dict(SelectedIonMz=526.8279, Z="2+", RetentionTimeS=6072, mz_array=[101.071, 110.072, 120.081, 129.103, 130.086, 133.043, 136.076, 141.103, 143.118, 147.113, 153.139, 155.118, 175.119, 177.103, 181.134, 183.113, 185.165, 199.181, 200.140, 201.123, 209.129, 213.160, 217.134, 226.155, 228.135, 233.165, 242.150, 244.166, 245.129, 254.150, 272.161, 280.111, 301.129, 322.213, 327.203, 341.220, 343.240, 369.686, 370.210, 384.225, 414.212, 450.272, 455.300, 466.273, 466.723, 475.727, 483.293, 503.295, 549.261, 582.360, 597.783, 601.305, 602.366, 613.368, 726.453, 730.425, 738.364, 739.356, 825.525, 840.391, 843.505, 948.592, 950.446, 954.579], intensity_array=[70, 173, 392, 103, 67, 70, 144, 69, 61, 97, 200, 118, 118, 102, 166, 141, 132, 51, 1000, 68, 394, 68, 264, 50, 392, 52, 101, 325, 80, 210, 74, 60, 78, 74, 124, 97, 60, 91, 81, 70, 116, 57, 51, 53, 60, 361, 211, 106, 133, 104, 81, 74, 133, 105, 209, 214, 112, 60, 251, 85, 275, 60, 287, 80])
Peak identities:
m/z 147.113: y1+
m/z 244.166: y2+
m/z 613.368: y6+
m/z 726.453: y7+
m/z 825.525: y8+
m/z 228.135: b2+
m/z 327.203: b3+
m/z 129.103: y1-H2O+
m/z 130.086: y1-NH3+
m/z 226.155: y2-H2O+
m/z 200.140: a2+
m/z 242.150: internal AAV
m/z 341.220: internal VLQ
m/z 370.210: internal QAAV
m/z 384.225: internal LQAA
m/z 101.071: immonium Q
Match: NIVLQAAVPK
Est. probability: 0.99
Error: +2.2 ppm
Backbone bonds with an ion: 5 of 9
Order not shown by the fragments: N1-I2, Q5-V8

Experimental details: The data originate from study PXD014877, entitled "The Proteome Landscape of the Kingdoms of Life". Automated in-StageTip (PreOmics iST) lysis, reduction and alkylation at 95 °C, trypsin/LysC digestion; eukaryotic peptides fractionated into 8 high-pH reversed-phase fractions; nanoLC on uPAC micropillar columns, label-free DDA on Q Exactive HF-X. The sample: organism: Gallus gallus; fraction: high-pH fraction 7. The digest was prepared with trypsin. How were the ions fragmented? By HCD.